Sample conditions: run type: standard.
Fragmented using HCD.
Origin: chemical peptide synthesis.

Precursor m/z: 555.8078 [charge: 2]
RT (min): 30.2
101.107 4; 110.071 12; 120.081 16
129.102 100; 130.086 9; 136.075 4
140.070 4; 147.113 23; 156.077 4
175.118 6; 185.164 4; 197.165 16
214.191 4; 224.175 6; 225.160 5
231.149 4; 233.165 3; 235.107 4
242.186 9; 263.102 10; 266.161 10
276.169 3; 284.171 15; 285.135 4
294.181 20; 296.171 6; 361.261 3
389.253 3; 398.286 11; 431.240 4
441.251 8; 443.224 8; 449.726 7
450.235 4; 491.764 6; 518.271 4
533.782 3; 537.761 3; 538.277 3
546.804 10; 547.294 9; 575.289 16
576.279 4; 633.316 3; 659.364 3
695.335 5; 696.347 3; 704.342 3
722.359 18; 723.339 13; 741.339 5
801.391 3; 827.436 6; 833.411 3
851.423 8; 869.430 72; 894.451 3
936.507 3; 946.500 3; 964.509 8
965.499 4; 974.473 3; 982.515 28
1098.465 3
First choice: KIFFGSFHK [near certain]
Formula: C56H79N13O11; Precursor error: -1.0 ppm; Matched intensity: 70%; Backbone bonds with an ion: 8 of 8; Precursor neutral mass: 1109.601 Da; Stretches of unproven order: none
Fragment annotation:
101.107 4 (a1); 110.071 12 (imm(H)); 120.081 16 (imm(F))
129.102 100 (y1-H2O); 130.086 9 (y1-NH3); 136.075 4 (?)
140.070 4 (?); 147.113 23 (y1); 156.077 4 (?)
175.118 6 (?); 185.164 4 (?); 197.165 16 (?)
214.191 4 (a2); 224.175 6 (b2-H2O); 225.160 5 (b2-NH3)
231.149 4 (?); 233.165 3 (?); 235.107 4 (internal SF)
242.186 9 (b2); 263.102 10 (?); 266.161 10 (y2-H2O)
276.169 3 (?); 284.171 15 (y2); 285.135 4 (internal FH)
294.181 20 (?); 296.171 6 (?); 361.261 3 (a3)
389.253 3 (b3); 398.286 11 (?); 431.240 4 (y3)
441.251 8 (?); 443.224 8 (?); 449.726 7 (?)
450.235 4 (?); 491.764 6 (y8²⁺); 518.271 4 (y4)
533.782 3 (?); 537.761 3 (?); 538.277 3 (?)
546.804 10 (p-H2O²⁺); 547.294 9 (p-NH3²⁺); 575.289 16 (y5)
576.279 4 (?); 633.316 3 (?); 659.364 3 (?)
695.335 5 (?); 696.347 3 (?); 704.342 3 (y6-H2O)
722.359 18 (y6); 723.339 13 (?); 741.339 5 (?)
801.391 3 (?); 827.436 6 (b7); 833.411 3 (?)
851.423 8 (y7-H2O); 869.430 72 (y7); 894.451 3 (?)
936.507 3 (a8); 946.500 3 (b8-H2O); 964.509 8 (b8)
965.499 4 (y8-NH3); 974.473 3 (?); 982.515 28 (y8)
1098.465 3 (?)